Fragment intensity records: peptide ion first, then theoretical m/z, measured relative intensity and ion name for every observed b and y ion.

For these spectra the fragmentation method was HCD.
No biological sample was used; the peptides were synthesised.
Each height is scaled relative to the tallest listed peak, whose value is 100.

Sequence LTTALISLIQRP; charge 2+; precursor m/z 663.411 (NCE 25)
"116.071","7" y1;
"215.139","18" b2;
"272.172","21" y2;
"316.187","4" b3;
"387.224","31" b4;
"400.230","23" y3;
"470.303","3" y8^2;
"500.308","41" b5;
"513.314","38" y4;
"556.345","3" y10^2;
"605.880","23" b11^2;
"613.392","19" b6;
"626.398","23" y5;
"700.424","7" b7;
"713.430","100" y6;
"813.508","5" b8;
"826.515","72" y7;
"926.592","4" b9;
"939.599","32" y8;
"1010.636","13" y9;
"1054.651","2" b10;
"1111.683","18" y10;
"1210.752","6" b11;
"1212.731","2" y11

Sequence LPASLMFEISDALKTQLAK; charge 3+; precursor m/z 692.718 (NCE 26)
"147.113","6" y1;
"211.144","29" b2;
"282.181","18" b3;
"369.213","18" b4;
"436.782","12" y8^2;
"482.297","12" b5;
"537.811","6" y10^2;
"560.340","12" y5;
"594.353","12" y11^2;
"658.875","12" y12^2;
"688.435","12" y6;
"732.409","35" y13^2;
"797.929","59" y14^2;
"801.519","6" y7;
"854.471","24" y15^2;
"889.449","12" b8;
"897.987","59" y16^2;
"933.506","100" y17^2;
"982.032","41" y18^2;
"1074.615","6" y10

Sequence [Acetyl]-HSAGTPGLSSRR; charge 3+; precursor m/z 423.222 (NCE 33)
"175.119","28" y1;
"180.077","71" b1;
"198.087","3" b4^2;
"253.146","3" y4^2;
"267.109","13" b2;
"309.688","2" y5^2;
"331.220","1" y2;
"338.146","2" b3;
"338.198","2" y6^2;
"386.725","52" y7^2;
"395.167","3" b4;
"418.252","2" y3;
"437.249","5" y8^2;
"465.759","16" y9^2;
"496.215","3" b5;
"501.278","32" y10^2;
"505.284","7" y4;
"544.794","100" y11^2;
"618.368","2" y5;
"650.289","1" b7;
"675.390","4" y6;
"772.442","15" y7;
"930.512","2" y9

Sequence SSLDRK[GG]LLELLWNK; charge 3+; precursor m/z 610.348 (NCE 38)
"147.113","35" y1;
"175.071","35" b2;
"261.156","100" y2;
"447.235","90" y3;
"514.298","7" b8^2;
"559.283","18" b5;
"560.319","54" y4;
"673.403","45" y5;
"771.444","19" y11^2;
"801.421","21" b6;
"802.446","62" y6;
"827.986","18" y12^2;
"914.505","40" b7;
"915.530","41" y7;
"1027.589","11" b8;
"1156.632","12" b9

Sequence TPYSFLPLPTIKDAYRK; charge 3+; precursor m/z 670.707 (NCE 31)
"147.113","5" y1;
"199.108","30" b2;
"362.171","14" b3;
"390.722","6" y6^2;
"447.264","5" y7^2;
"449.203","11" b4;
"466.277","2" y3;
"497.788","2" y8^2;
"537.314","21" y4;
"546.314","74" y9^2;
"596.271","7" b5;
"602.856","5" y10^2;
"651.382","100" y11^2;
"652.341","25" y5;
"707.924","34" y12^2;
"709.356","18" b6;
"780.436","16" y6;
"781.459","24" y13^2;
"806.408","2" b7;
"824.975","49" y14^2;
"893.520","9" y7;
"906.506","31" y15^2;
"919.492","7" b8;
"955.033","2" y16^2;
"994.568","6" y8;
"1091.621","30" y9;
"1117.593","2" b10;
"1204.705","3" y10;
"1301.758","20" y11

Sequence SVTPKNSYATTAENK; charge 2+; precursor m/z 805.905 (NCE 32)
"147.113","6" y1;
"187.108","30" b2;
"261.156","27" y2;
"288.155","15" b3;
"390.198","6" y3;
"461.235","11" y4;
"562.283","10" y5;
"613.804","15" y11^2;
"627.346","3" b6;
"662.331","100" y12^2;
"663.331","11" y6;
"712.854","44" y13^2;
"714.378","2" b7;
"734.368","13" y7;
"762.389","11" y14^2;
"877.441","3" b8;
"897.431","9" y8;
"948.479","3" b9;
"984.463","14" y9;
"1049.526","2" b10;
"1098.506","32" y10;
"1150.574","2" b11;
"1221.611","2" b12;
"1226.601","7" y11;
"1323.654","29" y12;
"1350.654","4" b13;
"1424.702","3" y13

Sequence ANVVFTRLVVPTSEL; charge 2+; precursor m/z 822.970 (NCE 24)
"186.087","4" b2;
"261.145","1" y2;
"285.156","6" b3;
"348.177","4" y3;
"384.224","3" b4;
"449.224","1" y4;
"500.801","1" b9^2;
"546.277","100" y5;
"550.335","1" b10^2;
"645.345","22" y6;
"788.441","1" b7;
"901.525","2" b8;
"1000.594","24" b9;
"1099.662","96" b10;
"1114.647","2" y10;
"1261.715","5" y11;
"1297.763","3" b12;
"1360.783","2" y12;
"1384.795","2" b13

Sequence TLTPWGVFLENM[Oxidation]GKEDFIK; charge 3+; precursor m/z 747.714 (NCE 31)
"147.113","23" y1;
"215.139","100" b2;
"260.197","11" y2;
"316.187","31" b3;
"407.265","15" y3;
"413.239","3" b4;
"492.247","4" y8^2;
"522.292","6" y4;
"549.268","7" y9^2;
"613.790","5" y10^2;
"651.335","8" y5;
"670.332","25" y11^2;
"743.866","21" y12^2;
"793.400","8" y13^2;
"821.911","46" y14^2;
"836.451","12" y7;
"914.951","29" y15^2;
"963.477","53" y16^2;
"983.487","5" y8;
"1014.001","19" y17^2;
"1097.530","7" y9;
"1226.572","9" y10;
"1339.656","6" y11;
"1486.725","8" y12;
"1642.815","2" y14

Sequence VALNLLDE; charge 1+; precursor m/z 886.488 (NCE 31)
"148.060","3" y1;
"171.113","26" b2;
"263.087","21" y2;
"284.197","34" b3;
"376.171","13" y3;
"398.240","100" b4;
"489.255","7" y4;
"511.324","81" b5;
"624.408","16" b6;
"716.383","3" y6;
"739.435","4" b7

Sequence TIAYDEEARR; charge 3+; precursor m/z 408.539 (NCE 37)
"175.119","77" y1;
"201.632","18" y3^2;
"215.139","18" b2;
"266.154","20" y4^2;
"330.675","69" y5^2;
"331.220","3" y2;
"388.188","18" y6^2;
"402.257","8" y3;
"469.720","34" y7^2;
"505.239","100" y8^2;
"531.300","7" y4;
"561.781","4" y9^2;
"660.342","9" y5;
"775.369","14" y6